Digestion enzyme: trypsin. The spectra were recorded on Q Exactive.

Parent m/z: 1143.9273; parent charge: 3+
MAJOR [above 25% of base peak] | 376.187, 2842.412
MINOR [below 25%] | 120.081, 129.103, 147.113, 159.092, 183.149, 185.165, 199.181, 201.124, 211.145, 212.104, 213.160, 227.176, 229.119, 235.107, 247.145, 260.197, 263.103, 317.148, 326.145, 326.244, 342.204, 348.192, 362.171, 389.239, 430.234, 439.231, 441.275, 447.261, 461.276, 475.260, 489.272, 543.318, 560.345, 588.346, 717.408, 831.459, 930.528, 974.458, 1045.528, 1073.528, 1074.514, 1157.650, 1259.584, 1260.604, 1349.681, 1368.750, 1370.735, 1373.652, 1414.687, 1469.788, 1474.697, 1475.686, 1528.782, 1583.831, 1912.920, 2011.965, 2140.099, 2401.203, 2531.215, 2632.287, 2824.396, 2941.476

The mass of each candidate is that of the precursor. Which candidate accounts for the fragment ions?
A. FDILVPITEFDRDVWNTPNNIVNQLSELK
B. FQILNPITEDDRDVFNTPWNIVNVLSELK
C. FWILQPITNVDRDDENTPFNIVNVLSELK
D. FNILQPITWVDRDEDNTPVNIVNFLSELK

The answer is A.

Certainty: 0.99
Peak annotations: 2842.412 y24; 376.187 b3; 489.272 b4; 2824.396 b24-NH3; 263.103 b2; 1368.750 y12; 342.204 int. DIL; 588.346 b5; 831.459 y7; 227.176 int. IL; 930.528 y8; 2941.476 y25; 461.276 a4; 213.160 int. LV; 348.192 a3; 185.165 int. LV-CO; 560.345 a5; 120.081 imm F; 2140.099 y18; 229.119 int. DI; 2632.287 y22; 260.197 y2; 199.181 int. IL-CO; 235.107 a2; 1583.831 y14; 326.244 int. ILV; 183.149 int. PI-CO; 147.113 y1; 201.124 int. LS; 326.145 int. PNN; 717.408 y6; 129.103 y1-H2O; 211.145 int. PI; 1469.788 y13; 439.231 int. PNNI; 389.239 y3; 1157.650 y10; 212.104 int. PN; 2531.215 y21; 159.092 imm W